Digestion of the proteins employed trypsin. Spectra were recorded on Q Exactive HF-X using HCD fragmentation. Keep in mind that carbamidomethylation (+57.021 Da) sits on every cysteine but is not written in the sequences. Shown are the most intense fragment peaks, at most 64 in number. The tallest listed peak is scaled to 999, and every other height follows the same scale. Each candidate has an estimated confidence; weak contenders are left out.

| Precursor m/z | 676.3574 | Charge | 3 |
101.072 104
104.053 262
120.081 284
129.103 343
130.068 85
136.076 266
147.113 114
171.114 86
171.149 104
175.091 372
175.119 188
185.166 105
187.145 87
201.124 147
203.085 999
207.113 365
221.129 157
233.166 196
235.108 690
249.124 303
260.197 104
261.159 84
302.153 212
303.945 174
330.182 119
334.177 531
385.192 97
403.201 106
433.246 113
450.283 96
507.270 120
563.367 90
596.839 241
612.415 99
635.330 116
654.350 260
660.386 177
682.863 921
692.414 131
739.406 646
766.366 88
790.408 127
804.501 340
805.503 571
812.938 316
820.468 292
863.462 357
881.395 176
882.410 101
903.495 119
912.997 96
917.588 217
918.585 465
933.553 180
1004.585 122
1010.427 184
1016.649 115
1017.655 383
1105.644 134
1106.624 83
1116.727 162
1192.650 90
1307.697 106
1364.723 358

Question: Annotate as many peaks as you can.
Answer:
175.119 y1
450.283 y3
563.367 y4
692.414 y5
820.468 y6
933.553 y7
1004.585 y8
1105.644 y9
596.839 y10^2+
1307.697 y11
654.350 y11^2+
1364.723 y12
682.863 y12^2+
739.406 y13^2+
812.938 y14^2+
863.462 y15^2+
912.997 y16^2+
203.085 b2
302.153 b3
403.201 b4
385.192 b4-H2O
175.091 a2
171.114 int. AV
201.124 int. VT
221.129 int. TF-CO
233.166 int. FI-CO
249.124 int. TF
261.159 int. FI
101.072 Q immonium
104.053 M immonium
120.081 F immonium

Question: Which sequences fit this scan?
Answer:
* MAVTFIGN[Deamidated]STAIQELFKR (0.99)

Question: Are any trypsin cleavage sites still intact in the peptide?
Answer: Number missed: 1, directly after K17.